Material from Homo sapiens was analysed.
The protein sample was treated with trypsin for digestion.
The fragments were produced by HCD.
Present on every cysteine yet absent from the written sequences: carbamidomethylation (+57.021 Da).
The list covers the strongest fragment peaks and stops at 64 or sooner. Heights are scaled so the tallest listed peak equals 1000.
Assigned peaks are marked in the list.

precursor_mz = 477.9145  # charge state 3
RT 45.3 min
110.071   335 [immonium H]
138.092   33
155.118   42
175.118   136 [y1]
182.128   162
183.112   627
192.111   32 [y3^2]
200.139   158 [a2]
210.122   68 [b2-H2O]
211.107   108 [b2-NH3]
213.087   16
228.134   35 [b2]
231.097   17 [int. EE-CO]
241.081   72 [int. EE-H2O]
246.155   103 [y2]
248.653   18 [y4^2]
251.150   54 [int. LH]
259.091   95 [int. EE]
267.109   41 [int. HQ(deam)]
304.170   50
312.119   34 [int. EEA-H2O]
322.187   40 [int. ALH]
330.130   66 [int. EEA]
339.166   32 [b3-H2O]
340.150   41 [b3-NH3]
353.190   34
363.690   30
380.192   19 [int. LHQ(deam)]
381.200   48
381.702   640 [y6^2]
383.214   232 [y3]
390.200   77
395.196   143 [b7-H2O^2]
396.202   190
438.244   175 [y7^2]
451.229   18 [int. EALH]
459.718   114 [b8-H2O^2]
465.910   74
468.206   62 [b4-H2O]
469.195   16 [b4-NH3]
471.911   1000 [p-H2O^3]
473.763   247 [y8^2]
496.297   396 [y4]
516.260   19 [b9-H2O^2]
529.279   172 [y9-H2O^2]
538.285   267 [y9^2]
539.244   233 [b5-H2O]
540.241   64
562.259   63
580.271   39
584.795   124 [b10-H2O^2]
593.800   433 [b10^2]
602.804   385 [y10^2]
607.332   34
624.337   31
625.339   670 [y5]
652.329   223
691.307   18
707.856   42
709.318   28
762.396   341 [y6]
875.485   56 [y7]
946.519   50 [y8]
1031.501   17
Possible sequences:
1. QVEEALHQ(deam)LHAR, near certain, 99%
Modified residues: deamidation on Q8
Theoretical neutral mass: 1430.7266 Da
Matched intensity: 79%
Cleavages seen: 10 of 11
Organism: Homo sapiens
Precursor neutral mass: 1430.722 Da
Residues the ladder does not order: Q1-V2